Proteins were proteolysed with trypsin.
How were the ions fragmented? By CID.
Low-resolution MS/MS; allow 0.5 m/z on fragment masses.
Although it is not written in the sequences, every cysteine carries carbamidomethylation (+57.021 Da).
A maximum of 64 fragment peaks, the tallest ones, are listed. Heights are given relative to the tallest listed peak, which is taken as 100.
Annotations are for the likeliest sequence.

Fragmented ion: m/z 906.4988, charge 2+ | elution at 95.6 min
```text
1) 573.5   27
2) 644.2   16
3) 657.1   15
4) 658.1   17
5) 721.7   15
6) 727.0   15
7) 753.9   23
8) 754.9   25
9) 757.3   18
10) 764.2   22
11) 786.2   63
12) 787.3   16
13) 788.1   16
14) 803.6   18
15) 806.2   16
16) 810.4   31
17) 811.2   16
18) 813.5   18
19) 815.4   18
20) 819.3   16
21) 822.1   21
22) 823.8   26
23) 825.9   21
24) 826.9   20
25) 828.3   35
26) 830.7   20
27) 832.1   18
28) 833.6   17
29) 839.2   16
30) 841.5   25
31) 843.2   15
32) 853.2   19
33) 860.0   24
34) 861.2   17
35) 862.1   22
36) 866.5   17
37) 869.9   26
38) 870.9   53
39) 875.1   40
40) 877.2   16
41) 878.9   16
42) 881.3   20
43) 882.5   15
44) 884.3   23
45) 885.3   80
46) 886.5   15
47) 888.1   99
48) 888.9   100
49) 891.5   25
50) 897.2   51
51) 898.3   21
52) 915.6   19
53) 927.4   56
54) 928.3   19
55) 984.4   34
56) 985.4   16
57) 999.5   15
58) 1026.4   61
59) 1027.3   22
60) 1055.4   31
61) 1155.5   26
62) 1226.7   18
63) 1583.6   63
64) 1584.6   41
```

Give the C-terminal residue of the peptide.
Leucine or isoleucine [L/I].

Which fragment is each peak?
m/z 657.1: y6
m/z 786.2: y7 +E
m/z 885.3: y8 +V
m/z 984.4: y9 +V
m/z 1055.4: y10 +A
m/z 644.2: b6
m/z 757.3: b7 +L
m/z 828.3: b8 +A
m/z 927.4: b9 +V
m/z 1026.4: b10 +V
m/z 1155.5: b11 +E
m/z 1226.7: b12 +A
m/z 1583.6: b15 +QTQ
m/z 810.4: b8-H2O
m/z 897.2: p-H2O(2+)
m/z 787.3: y7 M+1
m/z 811.2: b8-H2O M+1
m/z 886.5: y8 M+1
m/z 928.3: b9 M+1
m/z 985.4: y9 M+1
m/z 1027.3: b10 M+1
m/z 1584.6: b15 M+1

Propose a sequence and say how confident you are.
#1 IVNM(ox)VALAVVEAQTQPL | very strong, 99%

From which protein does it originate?
NADP-dependent malic enzyme (maeB, P76558), residues 743 to 759.

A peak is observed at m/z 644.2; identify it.
m/z 644.2 is labelled b6, which refers to the first 6 residues (IVNMVA), charge 1+.

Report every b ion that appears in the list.
b6, b7, b8, b9, b10, b11, b12 and b15.

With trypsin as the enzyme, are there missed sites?
No, none.